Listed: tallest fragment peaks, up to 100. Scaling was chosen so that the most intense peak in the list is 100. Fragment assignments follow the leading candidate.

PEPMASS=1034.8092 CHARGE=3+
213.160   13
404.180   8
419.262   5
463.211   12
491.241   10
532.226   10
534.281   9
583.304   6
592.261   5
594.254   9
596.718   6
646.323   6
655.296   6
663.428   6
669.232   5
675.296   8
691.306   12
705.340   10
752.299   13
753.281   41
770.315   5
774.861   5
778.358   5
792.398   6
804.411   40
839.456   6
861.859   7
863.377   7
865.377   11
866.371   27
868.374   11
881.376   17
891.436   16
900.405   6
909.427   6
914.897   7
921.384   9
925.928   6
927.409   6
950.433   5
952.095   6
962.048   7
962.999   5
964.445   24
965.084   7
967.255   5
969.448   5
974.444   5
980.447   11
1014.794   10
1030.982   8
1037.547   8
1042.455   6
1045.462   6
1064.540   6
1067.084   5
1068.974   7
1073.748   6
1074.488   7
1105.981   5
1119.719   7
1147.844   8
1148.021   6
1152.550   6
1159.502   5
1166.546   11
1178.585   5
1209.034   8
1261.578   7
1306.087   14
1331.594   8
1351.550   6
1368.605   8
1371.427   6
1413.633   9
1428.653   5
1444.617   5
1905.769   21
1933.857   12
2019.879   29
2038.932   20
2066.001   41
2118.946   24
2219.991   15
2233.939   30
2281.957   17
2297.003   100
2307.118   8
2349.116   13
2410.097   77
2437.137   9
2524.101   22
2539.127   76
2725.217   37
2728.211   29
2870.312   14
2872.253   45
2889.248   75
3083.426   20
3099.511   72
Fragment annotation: none
Matches: no confident match

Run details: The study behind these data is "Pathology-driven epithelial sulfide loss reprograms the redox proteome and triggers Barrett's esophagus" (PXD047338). Sampled organism(s): Homo sapiens. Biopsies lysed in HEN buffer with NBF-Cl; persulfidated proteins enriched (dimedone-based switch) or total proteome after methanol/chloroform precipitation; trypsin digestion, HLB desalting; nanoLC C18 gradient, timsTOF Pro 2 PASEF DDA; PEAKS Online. Sample details: material: esophageal biopsy. Enzymatic digestion was performed using trypsin. MS used: timsTOF Pro 2.